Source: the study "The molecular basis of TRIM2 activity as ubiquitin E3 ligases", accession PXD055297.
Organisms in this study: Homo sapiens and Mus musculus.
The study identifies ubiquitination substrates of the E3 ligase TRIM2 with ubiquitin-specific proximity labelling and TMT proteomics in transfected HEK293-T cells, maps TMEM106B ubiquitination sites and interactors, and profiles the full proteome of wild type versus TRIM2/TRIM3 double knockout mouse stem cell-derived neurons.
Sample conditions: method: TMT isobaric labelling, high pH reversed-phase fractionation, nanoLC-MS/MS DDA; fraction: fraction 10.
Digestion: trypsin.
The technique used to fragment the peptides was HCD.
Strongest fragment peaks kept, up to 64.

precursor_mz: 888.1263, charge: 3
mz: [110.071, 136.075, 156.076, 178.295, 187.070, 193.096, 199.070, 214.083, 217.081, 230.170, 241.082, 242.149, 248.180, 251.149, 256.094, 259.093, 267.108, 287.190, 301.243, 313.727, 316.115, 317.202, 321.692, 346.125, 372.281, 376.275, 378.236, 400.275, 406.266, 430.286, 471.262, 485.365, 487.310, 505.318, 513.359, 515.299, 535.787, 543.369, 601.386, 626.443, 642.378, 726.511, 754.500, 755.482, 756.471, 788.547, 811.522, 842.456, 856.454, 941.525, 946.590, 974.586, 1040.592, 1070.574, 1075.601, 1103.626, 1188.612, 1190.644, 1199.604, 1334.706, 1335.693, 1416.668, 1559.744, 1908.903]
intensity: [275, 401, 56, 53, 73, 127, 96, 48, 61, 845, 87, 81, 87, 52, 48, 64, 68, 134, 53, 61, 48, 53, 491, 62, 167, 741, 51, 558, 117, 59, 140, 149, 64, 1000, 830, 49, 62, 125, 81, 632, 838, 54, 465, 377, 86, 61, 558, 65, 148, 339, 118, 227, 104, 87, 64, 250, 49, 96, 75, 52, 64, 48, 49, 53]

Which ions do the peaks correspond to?
- 376.275: y1
- 505.318: y2
- 642.378: y3
- 321.692: y3++
- 378.236: y4++
- 941.525: y6
- 471.262: y6++
- 1070.574: y7
- 535.787: y7++
- 1199.604: y8
- 1559.744: y12
- 287.190: b1
- 400.275: b2
- 513.359: b3
- 626.443: b4
- 754.500: b5
- 811.522: b6
- 974.586: b7
- 1103.626: b8
- 1334.706: b11
- 487.310: y2-H2O
- 372.281: a2
- 485.365: a3
- 726.511: a5
- 946.590: a7
- 187.070: int. EG
- 199.070: int. ES-H2O
- 217.081: int. ES
- 241.082: int. EE-H2O
- 242.149: int. LQ
- 251.149: int. IH
- 259.093: int. EE
- 267.108: int. HE
- 316.115: int. EEG
- 346.125: int. SEE
- 110.071: imm(H)
- 136.075: imm(Y)
- 230.170: tag ion

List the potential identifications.
(+229.16)-GLILQGYESGSEEEGEIHEK(+229.16)
Estimated confidence: 99%
Lower-ranked matches: none

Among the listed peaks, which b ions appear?
b1, b2, b3, b4, b5, b6, b7, b8 and b11.

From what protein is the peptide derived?
Serine/threonine-protein kinase PRP4 homolog (PRP4K, Q13523, Homo sapiens), residues 134 to 153 (other genes whose proteins hold it: 2).

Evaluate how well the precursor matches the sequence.
Theoretical m/z 888.1253; mass error +1.2 ppm.